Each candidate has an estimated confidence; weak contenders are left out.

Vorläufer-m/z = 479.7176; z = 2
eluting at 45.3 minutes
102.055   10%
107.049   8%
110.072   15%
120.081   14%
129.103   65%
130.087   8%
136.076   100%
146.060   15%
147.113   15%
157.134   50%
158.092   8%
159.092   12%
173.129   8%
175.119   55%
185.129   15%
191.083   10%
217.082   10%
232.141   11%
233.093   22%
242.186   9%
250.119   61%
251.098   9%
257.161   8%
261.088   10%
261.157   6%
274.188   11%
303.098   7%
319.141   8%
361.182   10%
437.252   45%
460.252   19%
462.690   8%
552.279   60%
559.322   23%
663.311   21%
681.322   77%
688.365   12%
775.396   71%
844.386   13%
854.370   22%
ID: NYEDYVR
Match probability: 99%
Other possibilities: none found
Molecular formula: C42H59N11O15 | Matched intensity: 50% | Cleavages seen: 6 of 6 | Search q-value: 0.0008 | Neutral mass: 957.421 Da
Fragment annotation: E immonium 102.055 | Y immonium 136.076 | y1-NH3+ 158.092 | y1+ 175.119 | a2+ 250.119 | y2-NH3+ 257.161 | b2-NH3+ 261.088 | y2+ 274.188 | y3+ 437.252 | y4+ 552.279 | y5-H2O+ 663.311 | y5+ 681.322 | y6+ 844.386

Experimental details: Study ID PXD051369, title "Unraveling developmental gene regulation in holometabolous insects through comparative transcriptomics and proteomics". The sample is from Bombyx mori. Conditions of this sample: material: whole animal; time: pupa, day 3 post-pupation; stage: pupa. Enzymatic digestion was performed using trypsin. Mass spectrometer Orbitrap Exploris 480, fragmentation HCD.